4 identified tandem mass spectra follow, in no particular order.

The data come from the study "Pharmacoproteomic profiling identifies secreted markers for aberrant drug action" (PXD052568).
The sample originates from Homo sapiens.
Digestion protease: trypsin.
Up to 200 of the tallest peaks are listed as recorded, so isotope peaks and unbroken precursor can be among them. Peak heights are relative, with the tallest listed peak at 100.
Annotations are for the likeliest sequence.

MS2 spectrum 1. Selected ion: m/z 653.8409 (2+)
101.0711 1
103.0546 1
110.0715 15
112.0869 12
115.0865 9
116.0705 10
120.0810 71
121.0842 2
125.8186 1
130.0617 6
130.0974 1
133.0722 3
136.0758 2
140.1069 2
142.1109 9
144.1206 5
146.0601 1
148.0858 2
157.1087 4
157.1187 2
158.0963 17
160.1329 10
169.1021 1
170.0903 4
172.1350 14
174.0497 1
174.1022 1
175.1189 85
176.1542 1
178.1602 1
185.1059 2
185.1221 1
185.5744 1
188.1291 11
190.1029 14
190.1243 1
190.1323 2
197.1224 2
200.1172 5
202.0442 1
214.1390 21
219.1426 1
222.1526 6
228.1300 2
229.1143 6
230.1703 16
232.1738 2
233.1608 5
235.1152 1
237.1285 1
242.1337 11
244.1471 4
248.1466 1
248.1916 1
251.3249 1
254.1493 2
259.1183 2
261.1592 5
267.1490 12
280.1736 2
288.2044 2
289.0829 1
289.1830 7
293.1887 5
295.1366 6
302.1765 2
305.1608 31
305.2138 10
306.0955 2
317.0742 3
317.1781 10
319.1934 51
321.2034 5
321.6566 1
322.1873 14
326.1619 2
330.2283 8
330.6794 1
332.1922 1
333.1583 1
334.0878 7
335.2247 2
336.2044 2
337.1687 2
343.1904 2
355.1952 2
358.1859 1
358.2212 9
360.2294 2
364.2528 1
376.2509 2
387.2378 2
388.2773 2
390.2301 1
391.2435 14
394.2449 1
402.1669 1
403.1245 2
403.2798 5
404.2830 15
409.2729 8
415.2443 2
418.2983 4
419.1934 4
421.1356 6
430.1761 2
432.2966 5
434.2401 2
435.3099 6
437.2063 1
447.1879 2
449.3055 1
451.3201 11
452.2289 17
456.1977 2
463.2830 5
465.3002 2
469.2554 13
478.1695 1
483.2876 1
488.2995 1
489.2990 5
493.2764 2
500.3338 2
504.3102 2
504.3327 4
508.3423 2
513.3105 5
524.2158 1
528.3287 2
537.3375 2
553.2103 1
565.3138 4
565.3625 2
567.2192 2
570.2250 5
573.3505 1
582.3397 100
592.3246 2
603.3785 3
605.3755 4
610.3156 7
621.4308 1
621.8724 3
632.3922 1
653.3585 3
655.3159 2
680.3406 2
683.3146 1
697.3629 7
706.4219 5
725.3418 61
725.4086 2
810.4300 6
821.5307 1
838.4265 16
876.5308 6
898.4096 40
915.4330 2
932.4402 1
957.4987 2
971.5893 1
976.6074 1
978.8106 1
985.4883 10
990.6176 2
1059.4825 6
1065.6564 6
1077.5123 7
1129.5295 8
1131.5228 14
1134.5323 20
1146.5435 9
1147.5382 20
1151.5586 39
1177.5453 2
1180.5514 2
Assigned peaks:
- 175.1189: y1 +R
- 322.1873: y2 +F
- 469.2554: y3 +F
- 582.3397: y4 +I
- 697.3629: y5 +D
- 915.4330: y6 +W[Dioxidation]
- 610.3156: b2 +[TMTpro]-SW[Dioxidation]
- 725.3418: b3 +D
- 838.4265: b4 +I
- 985.4883: b5 +F
- 157.1087: y1-H2O
- 305.1608: y2-NH3
- 452.2289: y3-NH3
- 565.3138: y4-NH3
- 680.3406: y5-NH3
- 898.4096: y6-NH3
- 364.2528: a1
- 810.4300: a4
- 957.4987: a5
- 261.1592: internal-IF
- 447.1879: internal-W[Dioxidation]DI
- 112.0869: imm(R-NH3)
- 120.0810: imm(F)
- 305.2138: whole tag
- 121.0842: imm(F) iso1
Best candidate: [TMTpro]-SW[Dioxidation]DIFFR - 90%
Precursor mass error: -0.4 ppm
Observed mass: 1305.667 Da
Residues the ladder does not order: none

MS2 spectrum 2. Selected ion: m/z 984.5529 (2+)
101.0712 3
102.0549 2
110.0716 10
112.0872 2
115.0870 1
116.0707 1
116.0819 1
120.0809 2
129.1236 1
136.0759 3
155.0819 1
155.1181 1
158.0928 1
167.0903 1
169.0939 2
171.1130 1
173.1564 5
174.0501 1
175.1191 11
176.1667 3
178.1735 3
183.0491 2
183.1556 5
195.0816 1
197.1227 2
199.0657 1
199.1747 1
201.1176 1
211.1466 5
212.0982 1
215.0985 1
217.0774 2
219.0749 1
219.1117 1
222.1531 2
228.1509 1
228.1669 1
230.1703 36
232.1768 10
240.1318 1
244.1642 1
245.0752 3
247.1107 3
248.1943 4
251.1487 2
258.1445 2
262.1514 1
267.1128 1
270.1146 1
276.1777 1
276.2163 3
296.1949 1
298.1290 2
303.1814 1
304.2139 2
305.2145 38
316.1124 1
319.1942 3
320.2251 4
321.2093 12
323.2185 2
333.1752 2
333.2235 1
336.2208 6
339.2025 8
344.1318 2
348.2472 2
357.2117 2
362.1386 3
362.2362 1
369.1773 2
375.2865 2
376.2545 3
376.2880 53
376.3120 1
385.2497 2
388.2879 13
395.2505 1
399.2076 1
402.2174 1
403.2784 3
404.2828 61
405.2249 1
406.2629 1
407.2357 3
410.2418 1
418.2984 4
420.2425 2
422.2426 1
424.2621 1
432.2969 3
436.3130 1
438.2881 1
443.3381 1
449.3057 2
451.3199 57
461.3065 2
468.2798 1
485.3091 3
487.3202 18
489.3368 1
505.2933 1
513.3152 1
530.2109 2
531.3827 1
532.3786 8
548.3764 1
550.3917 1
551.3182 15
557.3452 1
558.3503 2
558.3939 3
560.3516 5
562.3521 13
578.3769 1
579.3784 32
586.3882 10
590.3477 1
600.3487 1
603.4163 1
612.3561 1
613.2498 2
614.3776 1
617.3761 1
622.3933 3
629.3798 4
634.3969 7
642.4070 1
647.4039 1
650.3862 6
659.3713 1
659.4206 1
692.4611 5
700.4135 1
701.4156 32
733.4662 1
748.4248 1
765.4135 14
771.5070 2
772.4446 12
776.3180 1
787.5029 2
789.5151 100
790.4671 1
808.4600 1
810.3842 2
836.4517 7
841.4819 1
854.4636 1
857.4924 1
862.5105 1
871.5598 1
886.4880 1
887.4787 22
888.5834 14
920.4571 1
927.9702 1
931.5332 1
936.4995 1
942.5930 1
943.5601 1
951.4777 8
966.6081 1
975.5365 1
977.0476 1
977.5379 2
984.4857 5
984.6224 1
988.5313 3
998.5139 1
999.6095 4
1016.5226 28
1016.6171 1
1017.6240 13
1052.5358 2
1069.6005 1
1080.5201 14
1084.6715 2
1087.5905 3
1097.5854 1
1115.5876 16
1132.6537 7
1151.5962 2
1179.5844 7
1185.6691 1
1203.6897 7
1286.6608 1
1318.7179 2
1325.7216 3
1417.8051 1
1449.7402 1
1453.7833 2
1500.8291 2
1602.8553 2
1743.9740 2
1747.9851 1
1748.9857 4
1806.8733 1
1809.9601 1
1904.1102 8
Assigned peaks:
- 451.3199: y1 +K[TMTpro]
- 579.3784: y2 +Q
- 692.4611: y3 +I
- 789.5151: y4 +P
- 888.5834: y5 +V
- 1017.6240: y6 +E
- 1132.6537: y7 +N[Deamidated]
- 1203.6897: y8 +A
- 1318.7179: y9 +D
- 404.2828: b1 +[TMTpro]-V
- 551.3182: b2 +M[Oxidation]
- 650.3862: b3 +V
- 765.4135: b4 +D
- 836.4517: b5 +A
- 951.4777: b6 +N[Deamidated]
- 1080.5201: b7 +E
- 1179.5844: b8 +V
- 562.3521: y2-NH3
- 771.5070: y4-H2O
- 871.5598: y5-NH3
- 999.6095: y6-H2O
- 1185.6691: y8-H2O
- 1500.8291: y11-CH4SO
- 487.3202: b2-CH4SO
- 586.3882: b3-CH4SO
- 701.4156: b4-CH4SO
- 887.4787: b6-CH4SO
- 1016.5226: b7-CH4SO
- 1115.5876: b8-CH4SO
- 1325.7216: b10-CH4SO
- 1453.7833: b11-CH4SO
- 376.2880: a1
- 622.3933: a3
- 808.4600: a5
- 1151.5962: a8
- 245.0752: internal-N[Deamidated]E
- 247.1107: internal-M[Oxidation]V
- 316.1124: internal-AN[Deamidated]E
- 339.2025: internal-PIQ
- 362.1386: internal-M[Oxidation]VD
- 101.0712: imm(Q)
- 102.0549: imm(E)
- 305.2145: whole tag
Best candidate: [TMTpro]-VM[Oxidation]VDAN[Deamidated]EVPIQK[TMTpro] - 99%
Precursor mass error: +0.9 ppm
Observed mass: 1967.091 Da
Residues the ladder does not order: none

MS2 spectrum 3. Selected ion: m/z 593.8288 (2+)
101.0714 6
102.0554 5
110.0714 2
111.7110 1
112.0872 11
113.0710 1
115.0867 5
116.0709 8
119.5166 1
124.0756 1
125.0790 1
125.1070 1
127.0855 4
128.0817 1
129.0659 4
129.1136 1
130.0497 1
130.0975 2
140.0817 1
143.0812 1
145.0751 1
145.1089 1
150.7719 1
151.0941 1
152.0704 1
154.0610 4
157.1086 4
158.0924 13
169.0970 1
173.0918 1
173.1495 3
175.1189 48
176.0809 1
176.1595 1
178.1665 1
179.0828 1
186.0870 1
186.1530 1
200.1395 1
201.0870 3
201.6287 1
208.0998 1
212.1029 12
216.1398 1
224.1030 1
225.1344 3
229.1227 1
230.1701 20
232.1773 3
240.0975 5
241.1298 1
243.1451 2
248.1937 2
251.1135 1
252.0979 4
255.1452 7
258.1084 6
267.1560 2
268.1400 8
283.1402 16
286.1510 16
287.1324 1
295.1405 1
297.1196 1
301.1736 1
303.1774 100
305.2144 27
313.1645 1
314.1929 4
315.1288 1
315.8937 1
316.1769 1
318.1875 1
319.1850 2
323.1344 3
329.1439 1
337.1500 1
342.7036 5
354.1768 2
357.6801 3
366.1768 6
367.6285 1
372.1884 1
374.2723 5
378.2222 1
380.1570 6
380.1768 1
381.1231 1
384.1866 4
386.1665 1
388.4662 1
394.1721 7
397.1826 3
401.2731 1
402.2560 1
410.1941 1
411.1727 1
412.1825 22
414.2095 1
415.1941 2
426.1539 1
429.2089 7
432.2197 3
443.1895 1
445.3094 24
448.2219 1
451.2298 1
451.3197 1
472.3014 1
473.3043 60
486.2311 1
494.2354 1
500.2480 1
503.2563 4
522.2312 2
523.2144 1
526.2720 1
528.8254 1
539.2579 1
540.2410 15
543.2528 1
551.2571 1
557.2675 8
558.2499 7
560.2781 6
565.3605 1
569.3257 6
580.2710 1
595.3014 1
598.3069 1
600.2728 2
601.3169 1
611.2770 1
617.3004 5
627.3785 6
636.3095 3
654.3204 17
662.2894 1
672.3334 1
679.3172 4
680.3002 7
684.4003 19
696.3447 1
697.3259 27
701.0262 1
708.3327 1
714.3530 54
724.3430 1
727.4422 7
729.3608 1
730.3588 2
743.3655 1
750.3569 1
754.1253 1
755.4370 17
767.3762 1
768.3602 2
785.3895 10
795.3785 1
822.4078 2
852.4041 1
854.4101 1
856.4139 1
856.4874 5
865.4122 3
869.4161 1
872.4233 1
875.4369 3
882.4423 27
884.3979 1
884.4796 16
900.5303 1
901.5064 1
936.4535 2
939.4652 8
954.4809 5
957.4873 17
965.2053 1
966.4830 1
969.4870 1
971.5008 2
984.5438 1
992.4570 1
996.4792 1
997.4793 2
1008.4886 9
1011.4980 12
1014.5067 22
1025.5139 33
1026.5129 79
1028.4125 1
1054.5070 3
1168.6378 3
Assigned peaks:
- 175.1189: y1 +R
- 303.1774: y2 +Q
- 432.2197: y3 +E
- 503.2563: y4 +A
- 560.2781: y5 +G
- 617.3004: y6 +G
- 714.3530: y7 +P
- 357.6801: y7++
- 785.3895: y8 +A
- 473.3043: b2 +[TMTpro]-PA
- 627.3785: b4 +PG
- 684.4003: b5 +G
- 755.4370: b6 +A
- 884.4796: b7 +E
- 157.1086: y1-H2O
- 158.0924: y1-NH3
- 286.1510: y2-NH3
- 414.2095: y3-H2O
- 415.1941: y3-NH3
- 486.2311: y4-NH3
- 543.2528: y5-NH3
- 600.2728: y6-NH3
- 696.3447: y7-H2O
- 697.3259: y7-NH3
- 767.3762: y8-H2O
- 768.3602: y8-NH3
- 374.2723: a1
- 445.3094: a2
- 727.4422: a6
- 856.4874: a7
- 129.0659: internal-GA
- 169.0970: internal-AP
- 173.0918: internal-AE-CO
- 186.0870: internal-GGA
- 201.0870: internal-AE
- 212.1029: internal-PGG
- 240.0975: internal-EQ-H2O
- 258.1084: internal-EQ
- 283.1402: internal-APGG
- 315.1288: internal-GGAE
- 329.1439: internal-AEQ
- 386.1665: internal-GAEQ
- 412.1825: internal-PGGAE
- 540.2410: internal-PGGAEQ
- 101.0714: imm(Q)
- 102.0554: imm(E)
- 112.0872: imm(R-NH3)
- 129.1136: imm(R)
- 305.2144: whole tag
Best candidate: [TMTpro]-PAPGGAEQR - 99%
Precursor mass error: +0.3 ppm
Observed mass: 1185.643 Da
Residues the ladder does not order: none

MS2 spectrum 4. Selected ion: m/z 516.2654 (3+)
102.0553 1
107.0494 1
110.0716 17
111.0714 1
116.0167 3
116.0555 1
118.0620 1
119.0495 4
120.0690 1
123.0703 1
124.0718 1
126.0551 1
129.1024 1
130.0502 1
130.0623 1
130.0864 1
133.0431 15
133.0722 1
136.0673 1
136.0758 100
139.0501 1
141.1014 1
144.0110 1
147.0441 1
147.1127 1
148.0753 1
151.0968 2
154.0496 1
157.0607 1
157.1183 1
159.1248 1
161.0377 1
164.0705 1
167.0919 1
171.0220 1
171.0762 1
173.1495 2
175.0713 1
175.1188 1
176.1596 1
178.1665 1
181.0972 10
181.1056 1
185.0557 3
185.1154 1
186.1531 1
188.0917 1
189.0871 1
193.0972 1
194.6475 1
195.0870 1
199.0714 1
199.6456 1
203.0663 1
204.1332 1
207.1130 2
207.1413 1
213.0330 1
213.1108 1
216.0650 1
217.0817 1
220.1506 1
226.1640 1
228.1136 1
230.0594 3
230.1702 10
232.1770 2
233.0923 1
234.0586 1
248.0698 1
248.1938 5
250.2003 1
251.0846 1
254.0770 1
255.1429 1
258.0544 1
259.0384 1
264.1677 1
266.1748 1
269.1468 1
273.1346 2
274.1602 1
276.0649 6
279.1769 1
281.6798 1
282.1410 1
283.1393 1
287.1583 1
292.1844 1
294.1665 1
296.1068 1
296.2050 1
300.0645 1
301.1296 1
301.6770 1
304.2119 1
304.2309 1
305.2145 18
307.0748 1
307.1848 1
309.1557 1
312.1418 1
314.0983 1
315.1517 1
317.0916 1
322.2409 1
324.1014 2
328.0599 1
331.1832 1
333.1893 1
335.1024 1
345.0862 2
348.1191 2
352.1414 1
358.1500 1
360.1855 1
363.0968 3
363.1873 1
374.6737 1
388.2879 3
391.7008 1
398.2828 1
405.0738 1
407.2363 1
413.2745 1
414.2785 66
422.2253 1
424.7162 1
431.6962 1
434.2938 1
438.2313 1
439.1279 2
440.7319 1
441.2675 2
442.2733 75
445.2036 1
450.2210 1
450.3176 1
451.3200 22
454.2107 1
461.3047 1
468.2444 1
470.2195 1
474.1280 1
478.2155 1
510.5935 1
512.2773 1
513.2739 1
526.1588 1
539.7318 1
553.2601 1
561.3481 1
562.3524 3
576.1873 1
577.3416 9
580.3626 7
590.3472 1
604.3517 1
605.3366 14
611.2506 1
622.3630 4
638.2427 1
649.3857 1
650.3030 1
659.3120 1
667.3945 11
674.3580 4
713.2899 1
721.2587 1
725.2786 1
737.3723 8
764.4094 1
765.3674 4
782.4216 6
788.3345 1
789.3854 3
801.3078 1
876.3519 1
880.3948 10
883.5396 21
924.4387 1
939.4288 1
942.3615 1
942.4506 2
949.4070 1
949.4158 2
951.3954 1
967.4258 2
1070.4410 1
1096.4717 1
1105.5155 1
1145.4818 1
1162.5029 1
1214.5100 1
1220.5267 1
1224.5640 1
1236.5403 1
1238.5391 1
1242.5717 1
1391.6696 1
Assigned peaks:
- 451.3200: y1 +K[TMTpro]
- 226.1640: y1++
- 580.3626: y2 +E
- 667.3945: y3 +S
- 782.4216: y4 +D
- 942.4506: y5 +C[Carbamidomethyl]
- 1105.5155: y6 +Y
- 553.2601: y6++
- 442.2733: b1 +[TMTpro]-H
- 605.3366: b2 +Y
- 765.3674: b3 +C[Carbamidomethyl]
- 880.3948: b4 +D
- 967.4258: b5 +S
- 1096.4717: b6 +E
- 434.2938: y1-NH3
- 562.3524: y2-H2O
- 281.6798: y2-H2O++
- 649.3857: y3-H2O
- 764.4094: y4-H2O
- 924.4387: y5-H2O
- 294.1665: b2-H2O++
- 431.6962: b4-H2O++
- 949.4158: b5-H2O
- 539.7318: b6-H2O++
- 414.2785: a1
- 577.3416: a2
- 737.3723: a3
- 939.4288: a5
- 510.5935: precursor-NH3+++
- 175.0713: internal-DS-CO
- 185.0557: internal-DS-H2O
- 189.0871: internal-SE-CO
- 199.0714: internal-SE-H2O
- 203.0663: internal-DS
- 217.0817: internal-SE
- 248.0698: internal-C[Carbamidomethyl]D-CO
- 276.0649: internal-C[Carbamidomethyl]D
- 296.1068: internal-YC[Carbamidomethyl]-CO
- 324.1014: internal-YC[Carbamidomethyl]
- 345.0862: internal-C[Carbamidomethyl]DS-H2O
- 363.0968: internal-C[Carbamidomethyl]DS
- 439.1279: internal-YC[Carbamidomethyl]D
- 526.1588: internal-YC[Carbamidomethyl]DS
- 102.0553: imm(E)
- 110.0716: imm(H)
- 133.0431: imm(C(cam))
- 136.0758: imm(Y)
- 305.2145: whole tag
Best candidate: [TMTpro]-HYC[Carbamidomethyl]DSEK[TMTpro] - 99%
Precursor mass error: +0.1 ppm
Observed mass: 1545.774 Da
Residues the ladder does not order: none